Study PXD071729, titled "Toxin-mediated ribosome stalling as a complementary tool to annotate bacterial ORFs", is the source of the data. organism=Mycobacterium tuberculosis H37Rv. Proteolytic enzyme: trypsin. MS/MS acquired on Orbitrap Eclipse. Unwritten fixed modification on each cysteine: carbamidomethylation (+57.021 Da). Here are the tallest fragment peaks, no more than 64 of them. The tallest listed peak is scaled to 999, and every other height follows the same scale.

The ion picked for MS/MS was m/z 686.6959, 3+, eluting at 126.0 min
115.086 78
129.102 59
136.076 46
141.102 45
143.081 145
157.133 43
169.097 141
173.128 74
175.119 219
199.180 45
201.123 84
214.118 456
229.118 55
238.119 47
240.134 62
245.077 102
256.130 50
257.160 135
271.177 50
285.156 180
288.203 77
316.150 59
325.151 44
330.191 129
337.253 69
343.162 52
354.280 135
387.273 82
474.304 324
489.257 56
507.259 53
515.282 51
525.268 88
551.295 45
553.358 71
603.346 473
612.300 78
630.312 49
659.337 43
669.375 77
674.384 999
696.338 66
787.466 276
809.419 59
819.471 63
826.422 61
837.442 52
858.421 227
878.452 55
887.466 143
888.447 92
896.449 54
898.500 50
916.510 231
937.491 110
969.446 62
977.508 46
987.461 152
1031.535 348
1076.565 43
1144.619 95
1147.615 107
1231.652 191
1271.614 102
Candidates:
* AAAAPGTSSLSLDEIAESVIR [0.99]
Formula: C87H148N24O33
Calculated monoisotopic mass: 2057.0641 Da
Precursor error: +0.9 ppm
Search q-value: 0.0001
Protein's organism: Mycobacterium tuberculosis
Measured neutral mass: 2057.066 Da
Stretches of unproven order: P5-L10
Fragment ions: 674.38 (y6), 603.35 (y5), 214.12 (b3), 1031.54 (y9), 474.30 (y4), 787.47 (y7), 916.51 (y8), 175.12 (y1), 1231.65 (y11), 285.16 (b4), 143.08 (b2), 887.47 (y17²⁺), 169.10 (AP internal), 257.16 (a4), 1271.61 (b14), 245.08 (DE internal), 1144.62 (y10), 201.12 (SL internal), 387.27 (y3), 115.09 (a2), 288.20 (y2), 173.13 (SL-CO internal), 240.13 (AAP internal), 809.42 (b10-H2O), 316.15 (SLD internal), 878.45 (y17-H2O²⁺), 229.12 (LD internal), 896.45 (b11-H2O), 343.16 (PGTS internal), 271.18 (y2-NH3), 256.13 (PGT internal), 898.50 (y8-H2O), 238.12 (PGT-H2O internal), 141.10 (AP-CO internal)